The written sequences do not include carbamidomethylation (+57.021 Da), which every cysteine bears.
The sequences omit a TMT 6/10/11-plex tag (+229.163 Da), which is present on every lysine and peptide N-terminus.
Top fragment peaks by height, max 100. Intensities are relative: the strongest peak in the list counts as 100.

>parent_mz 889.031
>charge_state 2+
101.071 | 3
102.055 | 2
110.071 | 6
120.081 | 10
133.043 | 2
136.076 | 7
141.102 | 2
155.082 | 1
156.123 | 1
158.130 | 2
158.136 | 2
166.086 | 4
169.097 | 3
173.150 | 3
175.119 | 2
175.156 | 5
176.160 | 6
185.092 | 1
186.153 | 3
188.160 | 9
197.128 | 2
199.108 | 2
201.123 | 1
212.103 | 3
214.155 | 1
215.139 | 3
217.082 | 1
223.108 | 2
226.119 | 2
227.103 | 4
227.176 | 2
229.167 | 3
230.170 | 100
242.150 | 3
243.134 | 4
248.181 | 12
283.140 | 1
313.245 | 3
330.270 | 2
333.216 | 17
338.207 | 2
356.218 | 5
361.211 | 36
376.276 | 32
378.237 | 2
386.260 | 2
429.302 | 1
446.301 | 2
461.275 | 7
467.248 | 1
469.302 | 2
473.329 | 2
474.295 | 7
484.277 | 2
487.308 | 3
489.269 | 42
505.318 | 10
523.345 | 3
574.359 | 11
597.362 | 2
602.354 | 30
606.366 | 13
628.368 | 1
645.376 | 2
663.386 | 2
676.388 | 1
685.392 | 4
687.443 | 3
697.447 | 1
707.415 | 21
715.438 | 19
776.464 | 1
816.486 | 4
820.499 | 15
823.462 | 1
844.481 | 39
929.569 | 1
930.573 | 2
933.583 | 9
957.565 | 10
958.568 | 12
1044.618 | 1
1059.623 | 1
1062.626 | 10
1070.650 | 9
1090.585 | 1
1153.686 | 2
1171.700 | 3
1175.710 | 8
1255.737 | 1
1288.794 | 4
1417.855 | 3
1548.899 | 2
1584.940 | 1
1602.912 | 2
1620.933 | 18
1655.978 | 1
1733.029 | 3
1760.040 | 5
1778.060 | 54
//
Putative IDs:
  MQLLEIITTEK [99%]
Explained intensity: 68% | Backbone bonds with an ion: 10 of 10 | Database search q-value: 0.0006 | Measured neutral mass: 1776.047 Da | Order taken from the database: none
Assigned peaks:
Imm-Q: 101.07
Imm-E: 102.06
int. IT-H2O: 197.13
int. QL-CO: 214.16
int. IT: 215.14
int. LL: 227.18
tag ion: 230.17
int. QL: 242.15
int. LE: 243.13
a(1)+: 333.22
int. LLE-H2O: 338.21
int. LLE: 356.22
b(1)+: 361.21
y(1)+: 376.28
a(2)+: 461.28
int. LLEI: 469.30
int. QLLE: 484.28
y(2)-H2O+: 487.31
b(2)+: 489.27
y(2)+: 505.32
a(3)+: 574.36
b(3)+: 602.35
y(3)+: 606.37
a(4)+: 687.44
y(4)+: 707.42
b(4)+: 715.44
a(5)+: 816.49
y(5)+: 820.50
b(5)+: 844.48
a(6)+: 929.57
y(6)+: 933.58
b(6)+: 957.57
b(6)+ iso1: 958.57
y(7)-H2O+: 1044.62
y(7)+: 1062.63
b(7)+: 1070.65
b(8)-H2O+: 1153.69
b(8)+: 1171.70
y(8)+: 1175.71
y(9)+: 1288.79

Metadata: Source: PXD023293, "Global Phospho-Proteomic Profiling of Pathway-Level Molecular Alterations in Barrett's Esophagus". Taxon: Homo sapiens. Sample details: material: esophageal biopsy; multiplexed: Barrett's esophagus, paired adjacent normal and non-Barrett's control biopsies. The protease here was trypsin. The instrument used was Q Exactive HF-X. Note that fragments of known charge are reported as if singly charged.